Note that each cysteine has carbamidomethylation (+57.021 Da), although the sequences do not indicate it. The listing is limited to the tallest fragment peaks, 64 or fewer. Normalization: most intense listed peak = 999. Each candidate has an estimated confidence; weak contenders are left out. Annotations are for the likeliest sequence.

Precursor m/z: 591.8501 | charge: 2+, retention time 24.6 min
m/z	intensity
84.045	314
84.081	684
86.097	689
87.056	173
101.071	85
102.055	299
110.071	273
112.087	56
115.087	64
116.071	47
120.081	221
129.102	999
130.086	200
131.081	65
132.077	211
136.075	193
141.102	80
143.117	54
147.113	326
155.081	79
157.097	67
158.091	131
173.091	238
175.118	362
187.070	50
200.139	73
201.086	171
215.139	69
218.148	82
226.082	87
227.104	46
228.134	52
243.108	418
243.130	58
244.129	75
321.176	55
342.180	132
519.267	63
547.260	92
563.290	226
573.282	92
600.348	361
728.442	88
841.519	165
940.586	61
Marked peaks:
m/z 86.097: immonium L/I
m/z 84.081: immonium K-NH3
m/z 243.108: b2
m/z 175.118: y1
m/z 600.348: y5
m/z 84.045: immonium Q-NH3
m/z 87.056: a1
m/z 841.519: y7
m/z 342.180: b3
m/z 158.091: y1-NH3
m/z 728.442: y6
m/z 226.082: b2-NH3
m/z 101.071: immonium Q
m/z 940.586: y8
m/z 112.087: immonium R-NH3
Sequence: NQVLKPIQSR
Est. probability: 99%
Modified residues: none; Calculated mass: 1181.6881 Da; Matched intensity: 45%; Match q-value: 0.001; Source protein: ATP synthase F0 subunit 4 (atp4, G9FIR3); Organism: Phaeocystis antarctica; Measured neutral mass: 1181.686 Da; Residues the ladder does not order: N1-Q2, P6-S9

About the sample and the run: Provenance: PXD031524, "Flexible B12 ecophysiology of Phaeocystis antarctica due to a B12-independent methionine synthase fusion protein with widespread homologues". Origin (species): Phaeocystis antarctica. The digestion used trypsin. Spectra were acquired on Q Exactive.